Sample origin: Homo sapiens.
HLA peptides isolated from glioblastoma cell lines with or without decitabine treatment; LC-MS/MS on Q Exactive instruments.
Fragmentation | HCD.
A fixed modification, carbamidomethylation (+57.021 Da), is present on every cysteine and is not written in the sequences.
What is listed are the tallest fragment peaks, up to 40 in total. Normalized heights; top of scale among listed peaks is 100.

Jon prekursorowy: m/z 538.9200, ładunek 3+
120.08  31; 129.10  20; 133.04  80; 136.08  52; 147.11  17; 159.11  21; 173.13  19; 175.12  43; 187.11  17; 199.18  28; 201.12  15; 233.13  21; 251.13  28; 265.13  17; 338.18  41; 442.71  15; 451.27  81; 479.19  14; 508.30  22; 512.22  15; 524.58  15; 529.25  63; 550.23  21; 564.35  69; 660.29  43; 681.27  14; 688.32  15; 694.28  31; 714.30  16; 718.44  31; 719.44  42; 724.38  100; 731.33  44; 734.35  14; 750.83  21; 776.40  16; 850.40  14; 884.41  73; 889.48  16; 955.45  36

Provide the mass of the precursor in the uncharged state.
Taking the proton mass 1.00728 off the m/z and then multiplying by 3 gives 1613.738 Da.

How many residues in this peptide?
Residues: 12.

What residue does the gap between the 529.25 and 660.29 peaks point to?
Observed 131.04, residue mass 131.04, matched to methionine (M).

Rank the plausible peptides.
[+43.0058]-HGKYMACCLLYR
Confidence: near certain

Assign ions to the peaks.
- 133.04: immonium C(cam)
- 136.08: immonium Y
- 175.12: y_1
- 265.13: b_4++
- 338.18: y_2
- 442.71: y_6++
- 451.27: y_3
- 512.22: b_4-NH3
- 529.25: b_4
- 564.35: y_4
- 660.29: b_5
- 714.30: b_6-NH3
- 724.38: y_5
- 731.33: b_6
- 884.41: y_6
- 955.45: y_7

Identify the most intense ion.
The ion y_5 gives the peak at m/z 724.38; it corresponds to the last 5 residues (CLLYR), charge 1+.

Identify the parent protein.
Tubulin alpha-1A chain (TUBA1A, Q71U36), residues 309 to 320 (shared; other genes: 3).

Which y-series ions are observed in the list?
y1, y2, y3, y4, y5, y6 and y7.

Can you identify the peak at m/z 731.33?
That's b_6 at m/z 731.33, in other words the first 6 residues (HGKYMA), charge 1+.